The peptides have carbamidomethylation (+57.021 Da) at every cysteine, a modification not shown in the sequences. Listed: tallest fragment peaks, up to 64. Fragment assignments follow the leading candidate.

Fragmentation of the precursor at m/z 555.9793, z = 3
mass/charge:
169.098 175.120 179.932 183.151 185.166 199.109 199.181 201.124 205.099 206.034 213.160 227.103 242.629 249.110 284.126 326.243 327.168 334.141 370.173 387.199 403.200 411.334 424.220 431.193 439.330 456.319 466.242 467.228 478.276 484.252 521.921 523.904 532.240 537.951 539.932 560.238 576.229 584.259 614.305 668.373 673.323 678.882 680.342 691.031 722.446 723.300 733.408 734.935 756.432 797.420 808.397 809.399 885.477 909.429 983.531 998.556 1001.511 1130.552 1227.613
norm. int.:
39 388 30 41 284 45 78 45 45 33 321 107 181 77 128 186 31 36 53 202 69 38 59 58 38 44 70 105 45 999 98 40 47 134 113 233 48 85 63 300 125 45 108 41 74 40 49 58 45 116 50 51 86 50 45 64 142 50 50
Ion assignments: 175.120 y1; 387.199 y3; 484.252 y4; 242.629 y4(2+); 668.373 y6; 797.420 y7; 1001.511 y9; 1130.552 y10; 1227.613 y11; 614.305 y11(2+); 213.160 b2; 326.243 b3; 439.330 b4; 722.446 b7; 998.556 b9; 370.173 y3-17; 466.242 y4-18; 467.228 y4-17; 185.166 a2; 411.334 a4; 169.098 int. AP; 199.109 int. PE-28; 205.099 int. GF; 227.103 int. PE; 284.126 int. PEG; 334.141 int. EGF; 431.193 int. PEGF; 560.238 int. PEGFE; 673.323 int. PEGFEL
Assignment: VLILPEGFELAPPDR
How sure: very strong, 99%
Alternatives: none
Modifications: none | Elemental formula: C78H124N18O22 | Theoretical neutral mass: 1664.9138 Da | Share of listed intensity explained: 72% | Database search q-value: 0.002 | From protein: Cytochrome f (petA, P23577) | Position in protein: 105-119 | Taxon: Chlamydomonas reinhardtii | Neutral mass: 1664.916 Da | Peptide ends: one end was not made by the enzyme | Order not fixed by the main ion series: V1-L2, L10-A11, P13-D14

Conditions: Species: Chlamydomonas reinhardtii. Protease: trypsin. Spectrometer: Orbitrap Exploris 480.